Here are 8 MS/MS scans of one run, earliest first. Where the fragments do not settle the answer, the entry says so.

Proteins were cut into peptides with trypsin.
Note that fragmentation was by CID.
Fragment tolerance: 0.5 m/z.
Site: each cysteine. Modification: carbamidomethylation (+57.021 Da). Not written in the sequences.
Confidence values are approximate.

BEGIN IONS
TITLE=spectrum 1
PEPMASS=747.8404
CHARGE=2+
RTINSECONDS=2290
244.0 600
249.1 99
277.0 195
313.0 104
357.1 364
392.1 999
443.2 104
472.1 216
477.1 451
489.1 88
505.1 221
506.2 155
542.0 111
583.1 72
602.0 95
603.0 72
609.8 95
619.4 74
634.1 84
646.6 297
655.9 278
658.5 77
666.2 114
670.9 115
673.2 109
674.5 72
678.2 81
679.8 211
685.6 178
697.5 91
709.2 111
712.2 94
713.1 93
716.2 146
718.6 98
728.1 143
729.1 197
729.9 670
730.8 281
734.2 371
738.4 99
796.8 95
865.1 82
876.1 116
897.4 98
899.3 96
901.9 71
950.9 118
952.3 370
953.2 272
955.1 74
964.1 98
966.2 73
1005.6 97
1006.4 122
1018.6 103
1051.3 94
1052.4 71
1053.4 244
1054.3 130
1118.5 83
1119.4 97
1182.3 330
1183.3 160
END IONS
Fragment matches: 619.4 is y(5), 734.2 is y(6) +D, 966.2 is y(8) +TM, 1053.4 is y(9) +S, 1182.3 is y(10) +E, 655.9 is y(11)^2 +Q, 313.0 is b(3) +LAQ, 1118.5 is b(10), 244.0 is y(2)-H2O, 489.1 is y(4)-NH3, 716.2 is y(6)-H2O, 1054.3 is y(9) M+1, 1183.3 is y(10) M+1
Match: LAQESTMDIEN[+0.9840]DK
How sure: moderate
Alternative assignments: none found
Precursor neutral mass: 1493.666 Da

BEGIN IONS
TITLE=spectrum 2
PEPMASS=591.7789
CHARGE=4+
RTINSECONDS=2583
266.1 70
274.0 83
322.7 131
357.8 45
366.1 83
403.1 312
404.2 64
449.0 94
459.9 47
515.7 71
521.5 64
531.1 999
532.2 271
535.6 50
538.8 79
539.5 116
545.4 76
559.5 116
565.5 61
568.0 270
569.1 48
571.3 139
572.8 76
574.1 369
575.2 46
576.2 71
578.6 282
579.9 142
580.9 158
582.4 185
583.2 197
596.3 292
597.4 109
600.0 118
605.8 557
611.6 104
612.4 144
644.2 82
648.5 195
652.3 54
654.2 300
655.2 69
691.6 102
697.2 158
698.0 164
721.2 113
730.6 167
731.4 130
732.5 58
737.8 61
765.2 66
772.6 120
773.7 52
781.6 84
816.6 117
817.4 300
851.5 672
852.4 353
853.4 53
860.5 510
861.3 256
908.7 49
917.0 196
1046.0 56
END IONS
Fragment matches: 274.0 is y(2) +VR, 403.1 is y(3) +E, 531.1 is y(4) +Q, 266.1 is y(4)^2, 644.2 is y(5) +L, 322.7 is y(5)^2, 559.5 is y(14)^3, 737.8 is b(12)^2, 860.5 is b(15)^2 +SAS, 574.1 is b(15)^3, 917.0 is b(16)^2 +L, 730.6 is b(19)^3 +QEV, 851.5 is b(15)-H2O^2, 781.6 is y(13)^2 or b(13)^2, 404.2 is y(3) M+1, 532.2 is y(4) M+1
Match: GKEEMLNQHDYESASLQEVR via the M+1 peak
How sure: strong
Alternative assignments: none found
Molecular formula: C98H155N29O37S; Precursor neutral mass: 2363.086 Da (M+1 peak)

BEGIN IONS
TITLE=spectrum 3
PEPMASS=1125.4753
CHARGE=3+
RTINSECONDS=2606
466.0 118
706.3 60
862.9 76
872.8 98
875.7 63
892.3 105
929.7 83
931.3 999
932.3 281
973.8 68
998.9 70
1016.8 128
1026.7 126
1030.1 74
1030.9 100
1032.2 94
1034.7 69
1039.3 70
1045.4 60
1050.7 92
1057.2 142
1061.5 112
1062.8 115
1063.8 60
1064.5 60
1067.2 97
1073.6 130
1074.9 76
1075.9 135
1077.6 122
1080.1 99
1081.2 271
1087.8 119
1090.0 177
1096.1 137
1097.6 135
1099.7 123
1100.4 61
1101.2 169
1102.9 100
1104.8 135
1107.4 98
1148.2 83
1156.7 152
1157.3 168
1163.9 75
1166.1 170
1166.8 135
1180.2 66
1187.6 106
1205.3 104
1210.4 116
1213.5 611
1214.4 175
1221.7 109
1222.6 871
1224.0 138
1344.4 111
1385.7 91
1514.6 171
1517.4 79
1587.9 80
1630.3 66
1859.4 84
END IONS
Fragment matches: 706.3 is y(6), 931.3 is y(9) +PAG, 1163.9 is y(22)^2, 1221.7 is y(23)^2 +D, 862.9 is y(25)^3 +GS, 1344.4 is y(26)^2 +T, 1587.9 is y(31)^2, 1166.1 is b(23)^2, 1222.6 is b(24)^2 +I, 1097.6 is y(11)-H2O, 872.8 is y(17)^2 or b(17)^2, 1213.5 is b(24)-H2O^2 or y(12)-NH3, 932.3 is y(9) M+1
Match: EAEGEGN[+0.9840]TGSDHQSTELDGTQDAIPAGDESEAR
How sure: weak
Alternative assignments: EAEGEGNTGSDHQ[+0.9840]STELDGTQDAIPAGDESEAR [very weak]; EAEGEGNTGSDHQSTELDGTQ[+0.9840]DAIPAGDESEAR [very weak]
The peaks do not settle the modification site.
Precursor neutral mass: 3373.404 Da

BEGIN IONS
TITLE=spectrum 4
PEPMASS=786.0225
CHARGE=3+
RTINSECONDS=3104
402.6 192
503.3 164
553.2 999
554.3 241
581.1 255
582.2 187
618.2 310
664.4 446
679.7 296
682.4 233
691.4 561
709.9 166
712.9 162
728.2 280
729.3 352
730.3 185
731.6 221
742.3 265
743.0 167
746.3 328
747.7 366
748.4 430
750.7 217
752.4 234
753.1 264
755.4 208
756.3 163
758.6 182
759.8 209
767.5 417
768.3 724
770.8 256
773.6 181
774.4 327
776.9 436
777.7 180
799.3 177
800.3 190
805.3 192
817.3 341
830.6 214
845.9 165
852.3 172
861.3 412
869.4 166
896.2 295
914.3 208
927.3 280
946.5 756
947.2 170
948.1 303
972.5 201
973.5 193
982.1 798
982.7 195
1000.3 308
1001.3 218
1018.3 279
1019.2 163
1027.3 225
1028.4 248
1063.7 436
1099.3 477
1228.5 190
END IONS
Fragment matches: 503.3 is y(4), 618.2 is y(5) +D, 746.3 is y(6) +Q, 861.3 is y(7) +D, 752.4 is y(13)^2, 830.6 is y(14)^2 +R, 896.2 is y(15)^2 +M, 946.5 is y(16)^2 +T, 982.1 is y(17)^2 +A, 1063.7 is y(18)^2 +Y, 852.3 is b(7), 691.4 is b(12)^2, 805.3 is b(14)^2 +ID, 869.4 is b(15)^2 +Q, 927.3 is b(16)^2 +D, 728.2 is y(6)-H2O, 682.4 is b(12)-H2O^2, 747.7 is b(13)^2 or y(19)^3
Match: N[+0.9840]NYATMRPDSTEIDQDTINR via the M+1 peak
How sure: strong
Alternative assignments: none found
Molecular formula: C95H151N29O39S; Precursor neutral mass: 2355.046 Da (M+1 peak)

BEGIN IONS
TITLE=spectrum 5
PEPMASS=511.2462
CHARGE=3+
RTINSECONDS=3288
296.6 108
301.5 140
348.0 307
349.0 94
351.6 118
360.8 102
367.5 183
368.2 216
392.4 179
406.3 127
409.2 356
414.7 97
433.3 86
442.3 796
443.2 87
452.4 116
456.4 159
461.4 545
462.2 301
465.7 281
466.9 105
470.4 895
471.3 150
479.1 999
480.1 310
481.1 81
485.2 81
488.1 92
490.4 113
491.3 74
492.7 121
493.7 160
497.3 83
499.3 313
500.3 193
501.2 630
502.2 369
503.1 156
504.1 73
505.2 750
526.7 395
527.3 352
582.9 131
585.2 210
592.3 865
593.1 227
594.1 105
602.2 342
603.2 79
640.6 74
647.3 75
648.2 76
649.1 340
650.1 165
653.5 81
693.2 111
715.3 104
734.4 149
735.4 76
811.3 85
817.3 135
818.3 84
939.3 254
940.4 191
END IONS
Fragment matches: 348.0 is y(3) +SNK, 479.1 is y(4) +M, 592.3 is y(5) +I, 296.6 is y(5)^2, 501.2 is b(4), 648.2 is b(5) +F, 811.3 is b(6) +Y, 406.3 is b(6)^2, 527.3 is b(8)^2 +Q[+0.9840]I, 693.2 is b(11)^2 +MSN, 505.2 is parent-H2O^3, 480.1 is y(4) M+1, 593.1 is y(5) M+1
Match: SYHIFYQ[+0.9840]IMSNK
How sure: weak
Alternative assignments: SYHIFYQIMSN[+0.9840]K [very weak]; SYHIFYQIMSNK via the M+1 peak [very weak]
Precursor neutral mass: 1530.717 Da

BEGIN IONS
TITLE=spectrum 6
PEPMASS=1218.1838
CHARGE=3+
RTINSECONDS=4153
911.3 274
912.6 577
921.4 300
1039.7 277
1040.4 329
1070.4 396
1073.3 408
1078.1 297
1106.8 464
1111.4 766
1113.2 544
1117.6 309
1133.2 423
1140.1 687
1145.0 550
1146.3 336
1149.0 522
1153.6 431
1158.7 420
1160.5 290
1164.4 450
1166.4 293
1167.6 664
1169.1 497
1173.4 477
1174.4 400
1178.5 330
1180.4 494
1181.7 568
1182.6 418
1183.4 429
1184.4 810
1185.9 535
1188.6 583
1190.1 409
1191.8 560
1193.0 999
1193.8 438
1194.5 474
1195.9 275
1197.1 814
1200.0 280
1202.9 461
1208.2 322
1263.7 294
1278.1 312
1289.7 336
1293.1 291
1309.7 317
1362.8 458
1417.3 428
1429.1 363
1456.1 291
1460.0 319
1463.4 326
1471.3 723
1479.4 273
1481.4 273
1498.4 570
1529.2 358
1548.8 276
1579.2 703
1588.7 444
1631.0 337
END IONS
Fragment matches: 911.3 is y(8), 1039.7 is y(9) +Q, 1078.1 is y(20)^2, 1309.7 is y(24)^2, 1166.4 is b(22)-H2O^2
Match: YEGTWNNGLQDGYGTETYADGGTYQGQFTN[+0.9840]GMR
How sure: very weak
Alternative assignments: YEGTWNNGLQDGYGTETYADGGTYQGQ[+0.9840]FTNGMR [very weak]
The peaks do not settle the modification site.
Precursor neutral mass: 3651.530 Da

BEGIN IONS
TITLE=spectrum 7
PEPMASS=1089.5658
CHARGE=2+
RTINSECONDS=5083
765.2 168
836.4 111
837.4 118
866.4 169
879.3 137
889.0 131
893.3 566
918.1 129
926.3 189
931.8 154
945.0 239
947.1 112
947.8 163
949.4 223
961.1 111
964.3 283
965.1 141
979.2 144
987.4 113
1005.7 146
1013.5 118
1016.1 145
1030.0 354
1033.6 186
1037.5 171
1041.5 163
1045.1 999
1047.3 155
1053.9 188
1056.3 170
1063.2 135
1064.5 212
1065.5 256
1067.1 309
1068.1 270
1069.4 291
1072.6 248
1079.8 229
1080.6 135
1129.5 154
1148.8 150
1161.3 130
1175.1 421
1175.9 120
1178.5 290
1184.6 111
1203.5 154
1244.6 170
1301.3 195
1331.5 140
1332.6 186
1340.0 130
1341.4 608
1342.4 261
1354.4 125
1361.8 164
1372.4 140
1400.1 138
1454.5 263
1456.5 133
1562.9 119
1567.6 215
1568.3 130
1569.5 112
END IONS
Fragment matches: 765.2 is y(6), 893.3 is y(8) +GA, 964.3 is y(9) +A, 1178.5 is y(11) +VD, 1341.4 is y(12) +Y, 1454.5 is y(13) +L, 1567.6 is y(14) +L, 836.4 is b(8), 1079.8 is parent-H2O^2, 965.1 is y(9) M+1, 1342.4 is y(12) M+1
Match: IGQPTLLLYVDAGAETMTQR via the M+1 peak
How sure: moderate
Alternative assignments: none found
Precursor neutral mass: 2177.117 Da (M+1 peak)

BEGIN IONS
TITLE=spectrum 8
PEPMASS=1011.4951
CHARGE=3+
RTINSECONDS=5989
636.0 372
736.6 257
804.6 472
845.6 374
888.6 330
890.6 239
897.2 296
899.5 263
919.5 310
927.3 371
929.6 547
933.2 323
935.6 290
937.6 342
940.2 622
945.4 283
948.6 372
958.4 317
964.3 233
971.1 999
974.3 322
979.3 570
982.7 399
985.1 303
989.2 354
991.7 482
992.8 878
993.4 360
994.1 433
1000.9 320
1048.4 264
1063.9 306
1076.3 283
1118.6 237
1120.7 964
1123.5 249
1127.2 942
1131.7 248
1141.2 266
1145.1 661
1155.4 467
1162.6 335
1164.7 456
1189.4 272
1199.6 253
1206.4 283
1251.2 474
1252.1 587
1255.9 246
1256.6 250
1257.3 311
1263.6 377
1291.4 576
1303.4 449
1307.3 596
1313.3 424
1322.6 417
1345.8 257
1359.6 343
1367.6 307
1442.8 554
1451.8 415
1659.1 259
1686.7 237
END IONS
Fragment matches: nothing assigned
Match: none found
Precursor neutral mass: 3031.463 Da